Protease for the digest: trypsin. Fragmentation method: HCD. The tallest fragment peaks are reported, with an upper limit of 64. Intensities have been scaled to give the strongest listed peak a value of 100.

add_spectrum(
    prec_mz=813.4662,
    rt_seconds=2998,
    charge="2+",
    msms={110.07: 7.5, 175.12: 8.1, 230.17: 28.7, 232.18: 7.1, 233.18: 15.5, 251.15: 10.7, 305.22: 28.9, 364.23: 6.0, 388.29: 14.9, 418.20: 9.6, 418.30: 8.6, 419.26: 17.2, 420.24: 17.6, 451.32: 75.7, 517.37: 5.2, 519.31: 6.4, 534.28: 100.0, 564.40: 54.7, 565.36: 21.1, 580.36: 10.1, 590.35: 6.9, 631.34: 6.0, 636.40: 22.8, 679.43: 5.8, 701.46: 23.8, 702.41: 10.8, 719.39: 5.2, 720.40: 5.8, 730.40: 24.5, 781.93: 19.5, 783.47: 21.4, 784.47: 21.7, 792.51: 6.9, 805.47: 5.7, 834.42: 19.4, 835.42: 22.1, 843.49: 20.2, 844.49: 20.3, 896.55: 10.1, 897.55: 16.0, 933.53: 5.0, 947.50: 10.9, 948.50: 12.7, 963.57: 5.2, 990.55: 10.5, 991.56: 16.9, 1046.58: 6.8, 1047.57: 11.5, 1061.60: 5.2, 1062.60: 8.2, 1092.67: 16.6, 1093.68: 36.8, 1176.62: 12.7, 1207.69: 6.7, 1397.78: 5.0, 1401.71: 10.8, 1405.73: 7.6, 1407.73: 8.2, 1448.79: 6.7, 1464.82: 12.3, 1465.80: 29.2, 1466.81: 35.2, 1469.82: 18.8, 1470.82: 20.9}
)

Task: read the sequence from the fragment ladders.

The uncharged mass of the precursor at m/z 813.4662 (2+) is 1624.918 Da.

The y ladder begins at 19.018 (water plus a proton) and is read from the C-terminus:
y1 451.32: +432.30 = K(+304.21)
y2 580.36: +129.04 = E
y3 679.43: +99.07 = V
y4 792.51: +113.08 = L/I
Final y -> MH+: 833.42 = unidentified residues

b ions read from the N-terminal end; the starting point is a proton (1.007):
b1 420.24: +419.23 = D with the terminal +304.21
b2 519.31: +99.07 = V
b3 590.35: +71.04 = A
b4 719.39: +129.04 = E
b5 834.42: +115.03 = D
b6 947.50: +113.08 = L/I
Subtracting water and the last b ion from MH+: 660.41 = unidentified residues

(+304.21)-DVAEDLVEK(+304.21), calculated mass 1624.917 Da, is the peptide that was matched. Note that the steps do not separate L from I.

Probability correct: 99%
Fragment ions: intact tag = 305.22; b1 = 420.24; y1 = 451.32; b2 = 519.31; y2 = 580.36; b3 = 590.35; y3 = 679.43; b4 = 719.39; y4 = 792.51; b5 = 834.42; b6 = 947.50; b6 M+1 = 948.50